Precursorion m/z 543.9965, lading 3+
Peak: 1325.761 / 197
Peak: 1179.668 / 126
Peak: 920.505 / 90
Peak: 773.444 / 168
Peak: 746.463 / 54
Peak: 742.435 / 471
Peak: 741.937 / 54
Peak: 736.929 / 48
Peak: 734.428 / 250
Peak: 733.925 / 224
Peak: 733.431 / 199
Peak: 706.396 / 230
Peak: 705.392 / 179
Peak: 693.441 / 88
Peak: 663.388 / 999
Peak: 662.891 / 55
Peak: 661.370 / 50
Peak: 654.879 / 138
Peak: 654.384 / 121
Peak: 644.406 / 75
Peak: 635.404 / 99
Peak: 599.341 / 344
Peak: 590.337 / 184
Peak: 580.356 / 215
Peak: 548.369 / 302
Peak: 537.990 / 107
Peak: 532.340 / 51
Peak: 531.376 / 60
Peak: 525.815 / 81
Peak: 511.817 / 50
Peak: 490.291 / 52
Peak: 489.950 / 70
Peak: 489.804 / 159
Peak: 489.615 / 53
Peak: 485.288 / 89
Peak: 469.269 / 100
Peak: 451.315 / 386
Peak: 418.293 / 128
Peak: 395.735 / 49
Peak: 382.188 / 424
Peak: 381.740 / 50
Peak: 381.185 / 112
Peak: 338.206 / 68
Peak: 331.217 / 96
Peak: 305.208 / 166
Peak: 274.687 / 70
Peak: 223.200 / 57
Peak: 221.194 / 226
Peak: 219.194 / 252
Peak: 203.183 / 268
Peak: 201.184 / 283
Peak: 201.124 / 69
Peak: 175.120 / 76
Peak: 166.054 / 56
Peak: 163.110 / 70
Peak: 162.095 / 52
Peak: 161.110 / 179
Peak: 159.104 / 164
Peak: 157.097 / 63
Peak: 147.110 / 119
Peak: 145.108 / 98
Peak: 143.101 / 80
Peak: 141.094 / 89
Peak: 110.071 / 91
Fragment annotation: 451.32 is y1, 580.36 is y2, 693.44 is y3, 485.29 is y5^2+, 331.22 is b3^2+, 395.74 is b4^2+, 469.27 is b5^2+, 525.82 is b6^2+, 1179.67 is b7, 590.34 is b7^2+, 644.41 is b3-NH3, 773.44 is b4-NH3, 920.51 is b5-NH3, 537.99 is p-H2O^3+
Leading candidate: [iTRAQ8plex]-SLREFLEK[iTRAQ8plex] [confident, 98%]
Modified residues: an iTRAQ 8-plex tag on the N-terminus and an iTRAQ 8-plex tag on K8
Chemical formula: C60[13C]14H124N18[15N]2O20
Precursor error: -2.1 ppm
Bond coverage: 5 of 7
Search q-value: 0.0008
Protein: Proteasome subunit alpha type (PHATRDRAFT_19004, B7FU90)
Position in protein: 172-179
Order not shown by the fragments: S1-R3

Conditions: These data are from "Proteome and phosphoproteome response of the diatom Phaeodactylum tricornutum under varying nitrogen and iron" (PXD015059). The sample was taken from Phaeodactylum tricornutum. Sample conditions: material: cells. The protease here was trypsin. What were the spectra measured on? LTQ Orbitrap Velos.